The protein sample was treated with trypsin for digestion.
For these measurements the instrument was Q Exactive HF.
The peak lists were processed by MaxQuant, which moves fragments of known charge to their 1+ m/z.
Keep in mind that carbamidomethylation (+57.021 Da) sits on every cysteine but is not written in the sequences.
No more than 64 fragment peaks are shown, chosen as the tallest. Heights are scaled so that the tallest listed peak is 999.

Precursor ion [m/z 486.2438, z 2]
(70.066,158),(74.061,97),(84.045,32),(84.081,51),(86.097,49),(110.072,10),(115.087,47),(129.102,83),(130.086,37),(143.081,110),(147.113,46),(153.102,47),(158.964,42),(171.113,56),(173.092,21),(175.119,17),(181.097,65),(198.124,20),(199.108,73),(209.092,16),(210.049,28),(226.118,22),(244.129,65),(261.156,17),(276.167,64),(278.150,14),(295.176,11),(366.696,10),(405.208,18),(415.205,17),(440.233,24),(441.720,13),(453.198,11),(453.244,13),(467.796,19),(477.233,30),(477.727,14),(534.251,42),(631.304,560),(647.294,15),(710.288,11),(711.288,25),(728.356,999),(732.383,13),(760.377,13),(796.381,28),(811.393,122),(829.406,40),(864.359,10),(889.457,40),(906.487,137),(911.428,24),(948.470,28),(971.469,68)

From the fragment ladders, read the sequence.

Precursor at m/z 486.2438 and 2+, hence neutral mass 970.473 Da.

Stepping through the y ions from the C-terminus, beginning from water plus a proton (19.018):
y1 175.119: +156.101 = R
y2 276.167: +101.048 = T
y3 405.208: +129.041 = E
y4 534.251: +129.043 = E
y5 631.304: +97.053 = P
y6 728.356: +97.052 = P
y7 829.406: +101.050 = T
Last y ion to whole peptide (MH+): 142.07 = maybe A + A

Take a proton (1.007) as the start and read the b series from the N-terminus:
b2 143.081: +142.074 = maybe A + A
b3 244.129: +101.048 = T

Sequence with mass gaps: [142.074]TPPEETR.

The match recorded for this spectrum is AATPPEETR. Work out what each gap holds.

Gap 142.074 -> AA (142.074)
Total: 970.472 Da calculated, 970.473 Da from the precursor.

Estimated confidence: almost certain, 99%
Peaks accounted for:
* 175.119 = y1+
* 276.167 = y2+
* 405.208 = y3+
* 534.251 = y4+
* 631.304 = y5+
* 728.356 = y6+
* 829.406 = y7+
* 415.205 = y7++
* 143.081 = b2+
* 244.129 = b3+
* 811.393 = y7-H2O+
* 441.720 = y8-H2O++
* 226.118 = b3-H2O+
* 115.087 = a2+
* 477.233 = prec-H2O++
* 477.727 = prec-NH3++
* 171.113 = int TP-CO
* 173.092 = int AT
* 181.097 = int TP-H2O
* 199.108 = int TP
* 453.198 = int PPEE
* 70.066 = imm P
* 74.061 = imm T
* 84.045 = imm E-H2O